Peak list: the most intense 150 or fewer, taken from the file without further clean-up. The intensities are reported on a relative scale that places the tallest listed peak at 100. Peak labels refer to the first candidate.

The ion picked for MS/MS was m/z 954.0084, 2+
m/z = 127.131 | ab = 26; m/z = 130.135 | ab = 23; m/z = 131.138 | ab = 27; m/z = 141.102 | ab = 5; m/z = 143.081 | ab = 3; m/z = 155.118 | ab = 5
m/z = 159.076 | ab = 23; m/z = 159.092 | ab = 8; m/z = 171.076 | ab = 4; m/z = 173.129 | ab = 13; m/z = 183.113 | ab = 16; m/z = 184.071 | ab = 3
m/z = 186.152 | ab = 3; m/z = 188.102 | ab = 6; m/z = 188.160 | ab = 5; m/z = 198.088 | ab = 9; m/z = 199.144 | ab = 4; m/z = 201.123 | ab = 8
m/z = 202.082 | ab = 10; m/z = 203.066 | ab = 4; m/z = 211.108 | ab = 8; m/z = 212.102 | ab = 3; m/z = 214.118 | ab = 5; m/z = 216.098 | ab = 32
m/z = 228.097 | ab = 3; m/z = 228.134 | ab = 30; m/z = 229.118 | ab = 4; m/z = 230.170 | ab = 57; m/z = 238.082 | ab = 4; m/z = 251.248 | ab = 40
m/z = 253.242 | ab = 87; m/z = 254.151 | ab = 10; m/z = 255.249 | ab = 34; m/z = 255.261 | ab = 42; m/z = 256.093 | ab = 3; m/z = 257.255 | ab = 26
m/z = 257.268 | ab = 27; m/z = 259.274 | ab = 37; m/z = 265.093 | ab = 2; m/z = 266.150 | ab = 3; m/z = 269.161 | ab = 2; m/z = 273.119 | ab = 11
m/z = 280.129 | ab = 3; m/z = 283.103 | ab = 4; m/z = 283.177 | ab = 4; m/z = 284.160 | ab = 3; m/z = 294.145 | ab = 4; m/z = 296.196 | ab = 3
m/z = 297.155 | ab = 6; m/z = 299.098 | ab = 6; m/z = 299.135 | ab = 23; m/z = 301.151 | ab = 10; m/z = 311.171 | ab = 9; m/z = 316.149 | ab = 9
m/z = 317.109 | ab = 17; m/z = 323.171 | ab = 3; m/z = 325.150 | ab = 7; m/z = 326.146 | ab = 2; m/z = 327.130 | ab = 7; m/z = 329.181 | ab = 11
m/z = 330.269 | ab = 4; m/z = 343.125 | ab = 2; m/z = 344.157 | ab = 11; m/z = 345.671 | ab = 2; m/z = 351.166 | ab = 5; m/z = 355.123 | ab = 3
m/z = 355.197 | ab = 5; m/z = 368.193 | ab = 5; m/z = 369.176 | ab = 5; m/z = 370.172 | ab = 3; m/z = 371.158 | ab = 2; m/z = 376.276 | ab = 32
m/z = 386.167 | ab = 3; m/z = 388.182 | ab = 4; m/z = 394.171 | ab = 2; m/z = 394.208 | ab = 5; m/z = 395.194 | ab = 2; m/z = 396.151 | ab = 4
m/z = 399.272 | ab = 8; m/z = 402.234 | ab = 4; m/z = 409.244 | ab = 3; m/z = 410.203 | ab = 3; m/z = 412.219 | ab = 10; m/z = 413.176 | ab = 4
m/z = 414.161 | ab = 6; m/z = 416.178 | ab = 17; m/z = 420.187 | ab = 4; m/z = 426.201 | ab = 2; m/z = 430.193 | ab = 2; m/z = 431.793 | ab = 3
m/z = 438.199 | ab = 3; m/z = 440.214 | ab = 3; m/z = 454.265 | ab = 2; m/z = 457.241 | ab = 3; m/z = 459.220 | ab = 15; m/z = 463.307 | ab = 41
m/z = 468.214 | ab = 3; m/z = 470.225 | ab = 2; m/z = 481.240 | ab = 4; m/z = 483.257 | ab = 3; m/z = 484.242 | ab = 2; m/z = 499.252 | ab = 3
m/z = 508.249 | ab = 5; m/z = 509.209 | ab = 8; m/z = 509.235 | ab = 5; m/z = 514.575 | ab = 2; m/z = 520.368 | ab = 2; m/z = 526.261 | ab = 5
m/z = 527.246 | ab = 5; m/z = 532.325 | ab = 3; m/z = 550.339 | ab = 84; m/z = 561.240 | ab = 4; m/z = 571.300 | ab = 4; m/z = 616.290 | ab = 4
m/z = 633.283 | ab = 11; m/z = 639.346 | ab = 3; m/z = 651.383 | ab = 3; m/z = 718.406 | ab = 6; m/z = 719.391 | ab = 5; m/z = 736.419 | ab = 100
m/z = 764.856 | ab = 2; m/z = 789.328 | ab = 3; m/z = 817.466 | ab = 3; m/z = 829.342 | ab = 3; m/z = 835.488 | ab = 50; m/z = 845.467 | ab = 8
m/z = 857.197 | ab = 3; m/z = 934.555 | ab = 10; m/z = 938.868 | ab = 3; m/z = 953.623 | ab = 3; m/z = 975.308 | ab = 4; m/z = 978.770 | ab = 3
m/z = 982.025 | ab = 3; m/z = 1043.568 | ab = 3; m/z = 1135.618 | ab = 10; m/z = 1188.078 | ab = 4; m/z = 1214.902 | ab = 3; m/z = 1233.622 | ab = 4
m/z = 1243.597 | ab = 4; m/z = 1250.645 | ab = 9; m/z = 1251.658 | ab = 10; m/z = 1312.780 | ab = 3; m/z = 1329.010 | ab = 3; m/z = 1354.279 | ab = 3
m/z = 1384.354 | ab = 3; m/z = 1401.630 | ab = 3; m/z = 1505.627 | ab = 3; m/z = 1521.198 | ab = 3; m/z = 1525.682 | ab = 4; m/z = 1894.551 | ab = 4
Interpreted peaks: 376.276 = y1, 463.307 = y2, 550.339 = y3, 736.419 = y4, 835.488 = y5, 934.555 = y6, 228.134 = b2, 329.181 = b3, 457.241 = b5, 532.325 = y3-18, 718.406 = y4-18, 719.391 = y4-17, 1233.622 = y9-17, 211.108 = b2-17, 311.171 = b3-18, 368.193 = b4-18, 369.176 = b4-17, 440.214 = b5-17, 526.261 = b6-18, 527.246 = b6-17, 639.346 = b7-18, 198.088 = internal GAS-18, 216.098 = internal GAS, 273.119 = internal NTG, 299.098 = internal DSN-18, 301.151 = internal SNV, 316.149 = internal SID, 317.109 = internal DSN, 344.157 = internal NTGA, 416.178 = internal DSNV, 430.193 = internal IDSN, 159.092 = Imm-W, 230.170 = tag ion, 127.131 = reporter ion, 130.135 = reporter ion, 131.138 = reporter ion
Best hit: LNTGASIDSNVVWSSK[TMT6plex]
Confidence: secure
Mods: a TMT 6/10/11-plex tag on K16
Formula: C80[13C]4H136N21[15N]O28
Mass error: +1.2 ppm
Share of listed intensity explained: 46%
Observed mass: 1906.002 Da

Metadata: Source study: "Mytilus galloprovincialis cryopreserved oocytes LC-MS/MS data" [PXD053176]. The origin of the sample is Mytilus galloprovincialis. Experimental condition: material: oocytes; multiplexed conditions: seawater control, DMSO 1.5 M, ethylene glycol 1.5 M, each cryoprotectant with flash freezing or monitored slow freezing; fraction: 4. Enzymatic digestion was performed using trypsin. The peptides were measured on LTQ Orbitrap Elite.